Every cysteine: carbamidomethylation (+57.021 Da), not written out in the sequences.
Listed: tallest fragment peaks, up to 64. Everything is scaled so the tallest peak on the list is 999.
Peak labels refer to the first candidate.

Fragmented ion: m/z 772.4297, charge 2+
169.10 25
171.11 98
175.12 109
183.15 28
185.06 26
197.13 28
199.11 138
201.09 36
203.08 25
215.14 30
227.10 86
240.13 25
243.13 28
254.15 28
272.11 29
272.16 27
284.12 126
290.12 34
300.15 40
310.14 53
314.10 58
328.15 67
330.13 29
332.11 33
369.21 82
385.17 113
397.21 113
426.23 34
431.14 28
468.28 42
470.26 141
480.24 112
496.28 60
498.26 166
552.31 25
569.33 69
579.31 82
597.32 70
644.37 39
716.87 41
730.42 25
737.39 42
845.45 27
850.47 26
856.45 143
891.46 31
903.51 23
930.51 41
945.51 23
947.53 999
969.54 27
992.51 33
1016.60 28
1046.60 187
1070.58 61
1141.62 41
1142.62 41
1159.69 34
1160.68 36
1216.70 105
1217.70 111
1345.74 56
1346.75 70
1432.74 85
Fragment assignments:
175.12 → y1
737.39 → y6
850.47 → y7
947.53 → y8
1046.60 → y9
1159.69 → y10
1216.70 → y11
1345.74 → y12
199.11 → b2
328.15 → b3
385.17 → b4
498.26 → b5
597.32 → b6
930.51 → y8-NH3
310.14 → b3-H2O
480.24 → b5-H2O
579.31 → b6-H2O
171.11 → a2
300.15 → a3
470.26 → a5
569.33 → a6
197.13 → internal VP
215.14 → internal IT
227.10 → internal PE
284.12 → internal PEG
397.21 → internal PEGL
496.28 → internal PEGLV
1160.68 → y10 iso1
1217.70 → y11 iso1
1346.75 → y12 iso1
Possible peptides: {"TPEGLVPLSNFITR": 0.99}
Modified residues: none
Calculated mass: 1542.8406 Da
Precursor error: +2.8 ppm
Explained intensity: 72%
Protein match: Transporter, AcrB/AcrD/AcrF family (SPO2332, Q5LR00)
Protein positions: 879-892
Protein's organism: Ruegeria pomeroyi
Order not fixed by the main ion series: T1-P2, S9-T13
Probable co-eluting peptide: MASLATLPDQLLDR [z=2] - b2 203.08, b3 290.12, y5 644.37, y7 856.45, y8 969.54, y9 1070.58, y10 1141.62

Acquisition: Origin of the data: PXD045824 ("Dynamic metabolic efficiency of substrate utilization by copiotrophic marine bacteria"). Species listed for the study: Alteromonas macleodii and Ruegeria pomeroyi DSS-3. Recorded for this sample: strain: DSS-3; material: cells; medium: acetate. The sample was digested using trypsin. Source instrument: Orbitrap Fusion.